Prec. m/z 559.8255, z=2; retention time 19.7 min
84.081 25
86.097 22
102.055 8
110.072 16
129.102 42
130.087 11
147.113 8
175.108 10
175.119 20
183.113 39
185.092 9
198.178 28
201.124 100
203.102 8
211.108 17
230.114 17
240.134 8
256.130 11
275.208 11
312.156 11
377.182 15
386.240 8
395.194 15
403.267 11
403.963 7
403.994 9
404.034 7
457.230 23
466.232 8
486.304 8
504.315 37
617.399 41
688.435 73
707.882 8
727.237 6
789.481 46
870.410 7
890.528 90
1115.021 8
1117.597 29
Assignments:
84.08  immonium K-NH3
86.10  immonium L/I
102.06  a1
129.10  y1-H2O
130.09  y1-NH3
147.11  y1
175.11  internal TT-CO
185.09  internal TT-H2O
201.12  a2
203.10  internal TT
211.11  b2-H2O
230.11  internal TQ
275.21  y2
312.16  b3-H2O
386.24  y3-NH3
403.27  y3
486.30  y4-H2O
504.32  y4
617.40  y5
688.44  y6
789.48  y7
890.53  y8
Candidates, best first:
1. EVTTAITQKK, probability 0.99
PTMs: none | Monoisotopic mass: 1117.6343 Da | Bonds covered: 8 of 9 | Protein: 60S ribosomal protein L7a (A0A3Q0KV34) | Organism: Schistosoma mansoni | Precursor neutral mass: 1117.636 Da

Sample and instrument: Sample: Schistosoma mansoni. Digestion was done with trypsin.